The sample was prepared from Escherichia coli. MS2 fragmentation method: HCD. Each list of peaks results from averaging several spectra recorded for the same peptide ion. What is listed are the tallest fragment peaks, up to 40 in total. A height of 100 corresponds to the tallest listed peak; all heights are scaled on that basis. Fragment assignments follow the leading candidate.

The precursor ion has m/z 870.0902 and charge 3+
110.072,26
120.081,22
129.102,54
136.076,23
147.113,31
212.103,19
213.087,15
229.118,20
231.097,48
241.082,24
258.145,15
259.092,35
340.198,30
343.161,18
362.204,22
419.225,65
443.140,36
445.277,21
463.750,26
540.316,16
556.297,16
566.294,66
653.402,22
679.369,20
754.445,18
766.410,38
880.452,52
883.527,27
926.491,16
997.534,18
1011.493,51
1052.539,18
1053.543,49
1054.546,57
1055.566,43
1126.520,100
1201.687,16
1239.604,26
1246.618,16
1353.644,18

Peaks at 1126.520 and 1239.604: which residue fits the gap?
The interval measures 113.084 and matches leucine or isoleucine (L/I), residue mass 113.084.

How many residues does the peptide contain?
A total of 24 residues.

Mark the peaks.
147.113 (y1 +K), 362.204 (y3 +SQ), 419.225 (y4 +G), 566.294 (y5 +F), 766.410 (y7 +SL), 880.452 (y8 +N), 1011.493 (y9 +M), 1126.520 (y10 +D), 1239.604 (y11 +L), 1353.644 (y12 +N), 259.092 (b2 +EE), 129.102 (y1-H2O), 258.145 (y2-NH3), 241.082 (b2-H2O), 231.097 (a2), 212.103 (internal PN), 229.118 (internal LD), 340.198 (internal PNK), 343.161 (internal NLD), 540.316 (internal PNKVT), 653.402 (internal PNKVTL), 120.081 (immonium F)

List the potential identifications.
EEPNKVTLTGDANLDMNSLFGSQK 0.99

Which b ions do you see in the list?
b2.

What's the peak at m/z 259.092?
The ion b2 gives the peak at m/z 259.092; it corresponds to the first 2 residues (EE), charge 1+.

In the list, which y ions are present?
y1, y3, y4, y5, y7, y8, y9, y10, y11 and y12.

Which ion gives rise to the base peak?
The peak at m/z 1126.520 comes from y10, that is, the last 10 residues (DMNSLFGSQK), charge 1+.